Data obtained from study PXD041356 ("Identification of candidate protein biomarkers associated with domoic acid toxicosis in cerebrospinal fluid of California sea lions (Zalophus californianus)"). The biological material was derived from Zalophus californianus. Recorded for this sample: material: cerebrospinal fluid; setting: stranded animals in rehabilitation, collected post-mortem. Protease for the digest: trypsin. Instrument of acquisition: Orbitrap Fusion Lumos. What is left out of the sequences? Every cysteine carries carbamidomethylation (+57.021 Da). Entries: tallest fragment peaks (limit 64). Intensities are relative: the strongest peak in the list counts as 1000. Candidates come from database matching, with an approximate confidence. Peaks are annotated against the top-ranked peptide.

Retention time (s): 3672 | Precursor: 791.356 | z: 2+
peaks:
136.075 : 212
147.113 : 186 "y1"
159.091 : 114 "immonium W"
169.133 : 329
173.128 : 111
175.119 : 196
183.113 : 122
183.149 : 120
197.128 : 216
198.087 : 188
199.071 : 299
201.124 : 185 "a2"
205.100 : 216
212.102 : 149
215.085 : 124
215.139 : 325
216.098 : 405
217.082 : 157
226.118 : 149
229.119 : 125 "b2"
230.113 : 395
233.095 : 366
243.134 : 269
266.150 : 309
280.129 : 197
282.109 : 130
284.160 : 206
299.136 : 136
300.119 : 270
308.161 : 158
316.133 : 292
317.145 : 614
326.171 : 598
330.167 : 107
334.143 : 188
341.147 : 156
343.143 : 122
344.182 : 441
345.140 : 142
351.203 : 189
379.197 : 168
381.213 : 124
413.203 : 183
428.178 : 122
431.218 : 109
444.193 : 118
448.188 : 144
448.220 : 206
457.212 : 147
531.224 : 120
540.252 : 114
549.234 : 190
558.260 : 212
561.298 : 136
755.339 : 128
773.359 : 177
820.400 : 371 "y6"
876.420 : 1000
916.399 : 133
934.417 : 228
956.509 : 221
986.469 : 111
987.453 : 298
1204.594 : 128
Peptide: IDSSNMNPQDFWK
Certainty: 90%
Also possible: none close
PTMs: none
Calculated mass: 1580.6929 Da
Matched intensity: 7%
Bond coverage: 3 of 12
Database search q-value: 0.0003
Protein match: Phosphoinositide phospholipase C (PLCL2, A0A6J2C6G9)
Residues: 686-698
Protein's organism: Zalophus californianus
Observed mass: 1580.697 Da
Stretches of unproven order: I1-D2, S3-N7, P8-W12